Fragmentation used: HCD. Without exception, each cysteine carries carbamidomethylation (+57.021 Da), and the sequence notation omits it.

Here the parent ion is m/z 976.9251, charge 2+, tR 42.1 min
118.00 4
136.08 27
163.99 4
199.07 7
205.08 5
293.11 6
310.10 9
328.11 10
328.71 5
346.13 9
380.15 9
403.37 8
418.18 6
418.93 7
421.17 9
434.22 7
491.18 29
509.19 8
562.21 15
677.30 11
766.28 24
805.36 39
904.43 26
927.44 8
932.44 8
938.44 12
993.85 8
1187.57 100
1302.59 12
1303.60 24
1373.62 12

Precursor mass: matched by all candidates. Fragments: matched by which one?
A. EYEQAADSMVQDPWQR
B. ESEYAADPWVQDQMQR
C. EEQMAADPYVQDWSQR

ESEYAADPWVQDQMQR (B). How many b and y ions match? 1 for A, 10 for B and 0 for C.

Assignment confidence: 99%
Marked peaks:
434.22 y3
677.30 y5
805.36 y6
904.43 y7
1187.57 y9
1302.59 y10
1373.62 y11
346.13 b3
509.19 b4
766.28 b7
199.07 b2-H2O
328.11 b3-H2O
491.18 b4-H2O
562.21 b5-H2O
293.11 internal-EY
421.17 internal-YAAD
136.08 Imm-Y